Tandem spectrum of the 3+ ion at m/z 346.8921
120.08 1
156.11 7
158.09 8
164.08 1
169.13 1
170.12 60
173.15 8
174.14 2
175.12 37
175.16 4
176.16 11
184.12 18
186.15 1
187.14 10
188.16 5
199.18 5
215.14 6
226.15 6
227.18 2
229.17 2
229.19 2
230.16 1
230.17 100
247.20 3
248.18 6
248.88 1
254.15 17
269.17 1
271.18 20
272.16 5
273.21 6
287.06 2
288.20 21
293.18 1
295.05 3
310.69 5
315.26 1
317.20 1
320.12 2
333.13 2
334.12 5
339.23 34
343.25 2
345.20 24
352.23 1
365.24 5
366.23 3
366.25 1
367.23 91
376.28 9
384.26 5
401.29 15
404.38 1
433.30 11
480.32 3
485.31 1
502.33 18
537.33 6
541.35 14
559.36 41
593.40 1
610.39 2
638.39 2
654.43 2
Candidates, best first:
  (+229.16)-HLGTLLR (99%)
Elemental formula: C44[13C]4H84N13[15N]O11 | Precursor mass error: -0.4 ppm | Explained intensity: 70% | Bond coverage: 6 of 6 | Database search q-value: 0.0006 | Protein: Chaperone Ric-8A (RIC8A, Q9NPQ8) | Location: 250-256 | Neutral mass: 1037.654 Da | Residues the ladder does not order: none
Explained peaks:
175.12 → y1
288.20 → y2
401.29 → y3
502.33 → y4
559.36 → y5
367.23 → b1
184.12 → b1++
480.32 → b2
537.33 → b3
269.17 → b3++
638.39 → b4
158.09 → y1-NH3
271.18 → y2-NH3
384.26 → y3-NH3
485.31 → y4-NH3
541.35 → y5-H2O
654.43 → y6-H2O
310.69 → b4-H2O++
339.23 → a1
187.14 → internal TL-CO
199.18 → internal LL-CO
215.14 → internal TL
227.18 → internal LL
254.15 → internal LGT-H2O
272.16 → internal LGT
230.17 → whole tag

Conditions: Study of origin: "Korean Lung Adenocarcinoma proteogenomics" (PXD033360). The material is from Homo sapiens. The sample: material: lung tissue; clinical group: never-smoker lung adenocarcinoma without EGFR or ALK alteration; extract: tryptic peptides, high-pH reversed-phase fraction, global proteome; fraction: 18. Peptides were produced with trypsin as the protease. The peptide ions were fragmented by HCD; the mass spectrometer was Q Exactive.